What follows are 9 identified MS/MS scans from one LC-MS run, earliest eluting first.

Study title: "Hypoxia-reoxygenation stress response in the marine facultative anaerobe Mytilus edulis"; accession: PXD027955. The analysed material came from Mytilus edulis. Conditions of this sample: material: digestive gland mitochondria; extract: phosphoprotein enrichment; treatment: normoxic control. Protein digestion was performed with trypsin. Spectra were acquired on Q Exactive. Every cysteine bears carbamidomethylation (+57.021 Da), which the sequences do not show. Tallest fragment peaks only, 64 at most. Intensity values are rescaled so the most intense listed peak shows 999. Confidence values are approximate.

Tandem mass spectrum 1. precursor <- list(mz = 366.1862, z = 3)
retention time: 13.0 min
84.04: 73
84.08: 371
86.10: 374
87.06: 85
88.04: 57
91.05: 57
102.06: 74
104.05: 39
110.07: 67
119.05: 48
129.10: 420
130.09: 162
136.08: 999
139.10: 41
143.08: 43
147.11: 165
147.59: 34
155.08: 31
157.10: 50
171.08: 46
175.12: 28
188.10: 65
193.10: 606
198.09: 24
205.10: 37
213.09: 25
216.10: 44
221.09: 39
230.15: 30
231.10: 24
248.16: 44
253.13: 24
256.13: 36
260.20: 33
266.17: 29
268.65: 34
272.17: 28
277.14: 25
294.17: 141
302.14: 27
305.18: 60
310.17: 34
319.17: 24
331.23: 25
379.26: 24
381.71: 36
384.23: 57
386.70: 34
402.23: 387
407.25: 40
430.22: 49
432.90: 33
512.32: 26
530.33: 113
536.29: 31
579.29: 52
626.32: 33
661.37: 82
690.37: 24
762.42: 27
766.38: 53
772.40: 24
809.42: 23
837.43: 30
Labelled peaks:
84.08 imm K-NH3
87.06 imm N
104.05 imm M
129.10 y1-H2O
130.09 y1-NH3
136.08 imm Y
147.11 y1
155.08 PG internal
188.10 NT-CO internal
193.10 a2
198.09 NT-H2O internal
216.10 NT internal
221.09 b2
230.15 y2-H2O
248.16 y2
256.13 PGT internal
305.18 y3
381.71 y7^2
384.23 y4-H2O
402.23 y4
430.22 y8-NH3^2
512.32 y5-H2O
530.33 y5
661.37 y6
762.42 y7
Likeliest peptide: GYNTMKPGTK [almost certain, 99%]
Mass error: -1.4 ppm | Matched intensity: 68% | Backbone bonds with an ion: 8 of 9 | Protein: DUOX (MEDL_49121, A0A8S3TS27) | Residues: 496-505 | Order not fixed by the main ion series: G1-Y2

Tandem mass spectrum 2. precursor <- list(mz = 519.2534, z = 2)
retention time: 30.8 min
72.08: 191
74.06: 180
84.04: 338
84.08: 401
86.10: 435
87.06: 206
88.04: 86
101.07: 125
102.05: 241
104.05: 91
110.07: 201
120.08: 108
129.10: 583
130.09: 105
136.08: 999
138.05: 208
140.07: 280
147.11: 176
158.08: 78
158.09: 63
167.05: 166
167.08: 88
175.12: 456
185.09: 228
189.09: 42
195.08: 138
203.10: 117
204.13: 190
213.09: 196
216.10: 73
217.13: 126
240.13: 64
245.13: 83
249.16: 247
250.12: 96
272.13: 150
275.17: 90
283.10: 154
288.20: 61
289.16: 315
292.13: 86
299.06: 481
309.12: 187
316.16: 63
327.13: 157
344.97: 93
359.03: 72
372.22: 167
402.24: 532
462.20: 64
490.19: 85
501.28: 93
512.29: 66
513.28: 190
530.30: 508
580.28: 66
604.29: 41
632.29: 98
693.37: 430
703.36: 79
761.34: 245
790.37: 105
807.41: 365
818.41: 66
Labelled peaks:
74.06 imm T
84.04 imm E-H2O
86.10 imm L/I
87.06 imm N
101.07 imm Q
102.05 a1
136.08 imm Y
158.09 y1-NH3
175.12 y1
203.10 a2
213.09 b2-H2O
216.10 TN internal
272.13 y2-NH3
289.16 y2
292.13 YQ internal
327.13 b3-H2O
402.24 y3
490.19 b4-H2O
512.29 y4-H2O
513.28 y4-NH3
530.30 y4
693.37 y5
790.37 y6-NH3
807.41 y6
Likeliest peptide: ETNYQINR [almost certain, 99%]
Mass error: -1.5 ppm | Matched intensity: 51% | Backbone bonds with an ion: 6 of 7 | Protein: Sulfotransferase domain-containing protein (MEDL_15578, A0A8S3R715) | Residues: 377-384 | Order not fixed by the main ion series: E1-T2

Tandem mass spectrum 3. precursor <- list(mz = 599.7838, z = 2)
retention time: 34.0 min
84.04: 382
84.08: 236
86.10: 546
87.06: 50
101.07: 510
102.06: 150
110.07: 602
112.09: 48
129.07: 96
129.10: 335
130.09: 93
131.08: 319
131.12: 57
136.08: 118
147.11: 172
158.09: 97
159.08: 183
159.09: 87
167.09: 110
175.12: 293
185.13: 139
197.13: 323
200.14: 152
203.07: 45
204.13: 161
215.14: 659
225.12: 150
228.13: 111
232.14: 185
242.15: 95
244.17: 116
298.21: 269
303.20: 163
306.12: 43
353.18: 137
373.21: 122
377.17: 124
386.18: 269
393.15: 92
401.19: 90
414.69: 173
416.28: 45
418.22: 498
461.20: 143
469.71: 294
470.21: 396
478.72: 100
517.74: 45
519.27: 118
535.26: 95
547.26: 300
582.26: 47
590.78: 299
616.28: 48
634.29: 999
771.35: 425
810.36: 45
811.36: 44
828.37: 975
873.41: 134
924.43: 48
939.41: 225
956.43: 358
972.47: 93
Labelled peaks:
84.04 imm E-H2O
86.10 imm L/I
101.07 imm Q
102.06 a1
110.07 imm H
112.09 imm R-NH3
158.09 y1-NH3
159.09 imm W
175.12 y1
215.14 a2
225.12 b2-H2O
232.14 y2
242.15 LQ internal
353.18 b3-H2O
377.17 y6-H2O^2
386.18 y6^2
401.19 y3-NH3
414.69 y7^2
418.22 y3
469.71 y8-H2O^2
470.21 y8-NH3^2
478.72 y8^2
535.26 y9^2
547.26 y4
590.78 parent-H2O^2
616.28 y5-H2O
634.29 y5
771.35 y6
810.36 y7-H2O
828.37 y7
939.41 y8-NH3
956.43 y8
Likeliest peptide: ELQGHSEWGR [almost certain, 99%]
Mass error: +0.3 ppm | Matched intensity: 70% | Backbone bonds with an ion: 9 of 9 | Protein: Integrin alpha second immunoglobulin-like domain-containing protein (MEDL_62711, A0A8S3UYC4) | Residues: 934-943 | Order not fixed by the main ion series: none

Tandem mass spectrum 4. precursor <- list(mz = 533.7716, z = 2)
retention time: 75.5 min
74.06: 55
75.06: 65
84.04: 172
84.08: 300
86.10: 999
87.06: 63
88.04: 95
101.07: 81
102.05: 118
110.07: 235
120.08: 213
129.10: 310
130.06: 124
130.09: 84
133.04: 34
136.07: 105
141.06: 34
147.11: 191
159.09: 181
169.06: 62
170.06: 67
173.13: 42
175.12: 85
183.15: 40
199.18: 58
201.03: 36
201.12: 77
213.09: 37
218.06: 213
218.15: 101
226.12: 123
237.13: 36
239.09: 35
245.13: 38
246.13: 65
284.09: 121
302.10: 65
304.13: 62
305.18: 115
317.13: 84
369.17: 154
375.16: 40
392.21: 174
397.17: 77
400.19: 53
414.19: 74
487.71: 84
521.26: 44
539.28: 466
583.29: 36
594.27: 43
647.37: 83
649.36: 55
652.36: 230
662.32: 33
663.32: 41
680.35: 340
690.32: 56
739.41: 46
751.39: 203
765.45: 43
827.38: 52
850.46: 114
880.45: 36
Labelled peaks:
84.04 imm E-H2O
84.08 imm K-NH3
86.10 imm L/I
88.04 imm D
102.05 a1
120.08 imm F
129.10 y1-H2O
130.09 y1-NH3
147.11 y1
169.06 b2-H2O
201.12 y2-NH3
218.15 y2
284.09 b3-H2O
302.10 b3
305.18 y3
392.21 y4
397.17 b4-H2O
521.26 y5-H2O
539.28 y5
652.36 y6
765.45 y7
Likeliest peptide: EGDLIFSSAK [almost certain, 99%]
Mass error: -5.2 ppm | Matched intensity: 53% | Backbone bonds with an ion: 7 of 9 | Order not fixed by the main ion series: E1-D3

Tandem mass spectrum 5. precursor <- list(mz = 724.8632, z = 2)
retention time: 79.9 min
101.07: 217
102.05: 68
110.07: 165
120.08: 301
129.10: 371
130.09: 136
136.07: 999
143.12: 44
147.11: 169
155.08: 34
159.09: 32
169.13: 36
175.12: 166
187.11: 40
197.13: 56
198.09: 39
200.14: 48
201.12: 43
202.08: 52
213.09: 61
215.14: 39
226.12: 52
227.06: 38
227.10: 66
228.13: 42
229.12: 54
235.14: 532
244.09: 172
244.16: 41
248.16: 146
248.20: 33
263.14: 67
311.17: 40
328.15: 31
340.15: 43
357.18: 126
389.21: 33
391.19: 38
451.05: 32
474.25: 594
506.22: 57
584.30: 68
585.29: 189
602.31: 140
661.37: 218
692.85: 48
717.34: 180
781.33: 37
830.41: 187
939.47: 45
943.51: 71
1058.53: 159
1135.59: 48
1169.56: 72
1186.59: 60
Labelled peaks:
101.07 imm Q
102.05 imm E
129.10 y1-H2O
130.09 y1-NH3
136.07 imm Y
147.11 y1
200.14 VQ-CO internal
201.12 DL-CO internal
226.12 QP internal
227.10 PE internal
228.13 VQ internal
229.12 DL internal
235.14 a2
244.09 QD internal
248.16 y2
263.14 b2
328.15 PET internal
357.18 QDL internal
391.19 b3
474.25 y4
506.22 b4
584.30 y5-H2O
585.29 y5-NH3
602.31 y5
717.34 y6
830.41 y7
1058.53 y9
1169.56 y10-NH3
1186.59 y10
Likeliest peptide: YVQDLLDQPETK [almost certain, 99%]
Mass error: -5.3 ppm | Matched intensity: 74% | Backbone bonds with an ion: 9 of 11 | Protein: Uncharacterized protein (MEDL_9953, A0A8S3QIM9) | Residues: 48-59 | Order not fixed by the main ion series: Y1-V2, P9-E10

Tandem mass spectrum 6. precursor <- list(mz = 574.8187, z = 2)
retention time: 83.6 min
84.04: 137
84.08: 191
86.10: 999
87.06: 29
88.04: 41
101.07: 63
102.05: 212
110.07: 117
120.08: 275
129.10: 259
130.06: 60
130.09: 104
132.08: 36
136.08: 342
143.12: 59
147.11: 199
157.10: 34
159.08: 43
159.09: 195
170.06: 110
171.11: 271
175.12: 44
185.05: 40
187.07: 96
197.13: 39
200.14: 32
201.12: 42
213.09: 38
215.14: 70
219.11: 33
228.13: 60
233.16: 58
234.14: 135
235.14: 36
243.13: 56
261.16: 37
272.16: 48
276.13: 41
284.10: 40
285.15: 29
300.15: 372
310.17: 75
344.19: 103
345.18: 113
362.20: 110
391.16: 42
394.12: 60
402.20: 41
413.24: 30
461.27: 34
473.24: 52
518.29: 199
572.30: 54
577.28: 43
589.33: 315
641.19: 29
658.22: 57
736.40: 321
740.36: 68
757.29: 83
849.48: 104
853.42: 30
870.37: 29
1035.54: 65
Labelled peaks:
84.04 imm E-H2O
84.08 imm K-NH3
86.10 imm L/I
101.07 imm Q
102.05 imm E
120.08 imm F
129.10 y1-H2O
130.09 y1-NH3
143.12 a2
147.11 y1
157.10 GV internal
159.08 GE-CO internal
171.11 b2
187.07 GE internal
200.14 VQ-CO internal
215.14 EL-CO internal
219.11 FA internal
228.13 VQ internal
233.16 LF-CO internal
234.14 y2
243.13 EL internal
261.16 LF internal
276.13 FAG internal
285.15 GVQ internal
300.15 b3
344.19 y3-H2O
345.18 y3-NH3
362.20 y3
413.24 b4
461.27 y4
518.29 y5
572.30 y6-NH3
589.33 y6
736.40 y7
849.48 y8
1035.54 y10
Likeliest peptide: LGELFAGVQSK [almost certain, 99%]
Mass error: -0.8 ppm | Matched intensity: 74% | Backbone bonds with an ion: 10 of 10 | Protein: Peroxisomal multifunctional enzyme type 2 (MEDL_66779, A0A8S3VDI8) | Residues: 689-699 | Order not fixed by the main ion series: none

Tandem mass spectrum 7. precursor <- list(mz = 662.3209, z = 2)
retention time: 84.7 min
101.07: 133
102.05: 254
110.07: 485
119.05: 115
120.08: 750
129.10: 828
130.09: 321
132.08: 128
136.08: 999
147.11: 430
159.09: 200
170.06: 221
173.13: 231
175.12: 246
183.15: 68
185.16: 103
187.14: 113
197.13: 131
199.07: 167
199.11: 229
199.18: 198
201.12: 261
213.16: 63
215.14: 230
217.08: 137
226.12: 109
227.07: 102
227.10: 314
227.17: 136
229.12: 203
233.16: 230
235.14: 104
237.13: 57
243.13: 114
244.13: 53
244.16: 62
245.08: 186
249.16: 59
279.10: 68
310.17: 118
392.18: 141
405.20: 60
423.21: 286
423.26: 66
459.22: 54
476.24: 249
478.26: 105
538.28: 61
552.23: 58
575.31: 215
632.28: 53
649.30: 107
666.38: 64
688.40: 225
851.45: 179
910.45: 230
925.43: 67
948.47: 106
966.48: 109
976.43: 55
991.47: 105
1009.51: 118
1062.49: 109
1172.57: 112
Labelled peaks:
102.05 a1
129.10 y1-H2O
130.09 y1-NH3
136.08 imm Y
147.11 y1
217.08 a2
227.07 b2-H2O
245.08 b2
392.18 LDY internal
459.22 y4-NH3
476.24 y4
575.31 y5
688.40 y6
851.45 y7
948.47 y8-H2O
966.48 y8
Likeliest peptide: EDLDYLVNNTK [highly likely, 90%]
Mass error: -6.2 ppm | Matched intensity: 38% | Backbone bonds with an ion: 7 of 10 | Order not fixed by the main ion series: E1-D2, N8-T10

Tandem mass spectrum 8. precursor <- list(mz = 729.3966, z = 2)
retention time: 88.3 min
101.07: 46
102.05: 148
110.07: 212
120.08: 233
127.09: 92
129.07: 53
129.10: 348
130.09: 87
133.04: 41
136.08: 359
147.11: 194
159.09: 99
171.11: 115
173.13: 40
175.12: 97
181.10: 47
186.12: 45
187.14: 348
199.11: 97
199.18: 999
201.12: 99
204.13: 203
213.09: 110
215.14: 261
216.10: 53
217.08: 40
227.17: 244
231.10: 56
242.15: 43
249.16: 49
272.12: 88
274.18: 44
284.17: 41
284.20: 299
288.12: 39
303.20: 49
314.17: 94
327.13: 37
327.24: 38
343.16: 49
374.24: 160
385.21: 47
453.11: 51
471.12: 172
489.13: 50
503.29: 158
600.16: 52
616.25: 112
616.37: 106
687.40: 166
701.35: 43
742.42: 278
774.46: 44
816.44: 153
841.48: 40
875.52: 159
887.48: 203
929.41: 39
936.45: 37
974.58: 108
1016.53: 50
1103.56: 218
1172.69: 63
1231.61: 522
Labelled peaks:
101.07 GA-CO internal
102.05 imm E
129.07 GA internal
129.10 y1-H2O
130.09 y1-NH3
147.11 y1
171.11 IG internal
186.12 y2-H2O
199.18 a2
204.13 y2
216.10 GAS internal
217.08 SE internal
227.17 b2
242.15 IGA internal
272.12 AEA internal
284.20 b3
288.12 ASE internal
303.20 y3
314.17 EAI internal
374.24 y4
385.21 AEAI internal
503.29 y5
616.37 y6
687.40 y7
816.44 y8
887.48 y9
1016.53 y10
1103.56 y11
1231.61 y13
Likeliest peptide: LIGASEAEAIEAVGK [almost certain, 99%]
Mass error: +0.9 ppm | Matched intensity: 57% | Backbone bonds with an ion: 13 of 14 | Protein: FLOT (MEDL_4428, A0A8S3Q062) | Residues: 322-336 | Order not fixed by the main ion series: none

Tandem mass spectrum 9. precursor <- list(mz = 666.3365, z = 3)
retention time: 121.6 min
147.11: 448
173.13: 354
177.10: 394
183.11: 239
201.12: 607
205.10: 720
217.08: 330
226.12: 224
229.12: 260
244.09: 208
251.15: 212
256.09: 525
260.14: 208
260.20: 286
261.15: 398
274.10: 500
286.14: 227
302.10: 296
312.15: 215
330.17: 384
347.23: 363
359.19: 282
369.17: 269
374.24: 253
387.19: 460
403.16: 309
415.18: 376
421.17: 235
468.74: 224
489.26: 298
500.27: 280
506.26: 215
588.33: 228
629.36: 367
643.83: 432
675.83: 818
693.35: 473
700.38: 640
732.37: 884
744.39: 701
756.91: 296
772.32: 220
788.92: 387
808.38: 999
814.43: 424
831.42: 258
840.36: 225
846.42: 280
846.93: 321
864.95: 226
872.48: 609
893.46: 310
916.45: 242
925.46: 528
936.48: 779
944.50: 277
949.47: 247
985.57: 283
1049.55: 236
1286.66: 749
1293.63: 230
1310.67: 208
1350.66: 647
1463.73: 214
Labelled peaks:
147.11 y1
177.10 a2
205.10 b2
256.09 GTD-H2O internal
260.20 y2
274.10 GTD internal
286.14 LGD internal
302.10 GDE internal
312.15 TDL-H2O internal
330.17 TDL internal
347.23 y3
387.19 GTDL internal
403.16 b4-H2O
415.18 LGDE internal
421.17 b4
468.74 y8^2
629.36 y6-CH4SO
643.83 y12-CH4SO^2
675.83 y12^2
693.35 y6
700.38 y13-CH4SO^2
732.37 y13^2
744.39 y7-CH4SO
756.91 y14-CH4SO^2
788.92 y14^2
808.38 y7
814.43 y15-CH4SO^2
846.42 y15^2
846.93 y15^2 isotope
872.48 y8-CH4SO
893.46 y17-CH4SO^2
916.45 y17-H2O^2
925.46 y17^2
936.48 y8
985.57 y9-CH4SO
1286.66 y12-CH4SO
1293.63 y11
1350.66 y12
1463.73 y13
Likeliest peptide: FGTDLLGDELKDAM(+15.99)QSLK [almost certain, 99%]
Mass error: +2.7 ppm | Matched intensity: 72% | Backbone bonds with an ion: 13 of 17 | Protein: Tetraspanin (MEDL_50303, A0A8S3TW53) | Residues: 37-54 | Order not fixed by the main ion series: D8-L10, A13-Q15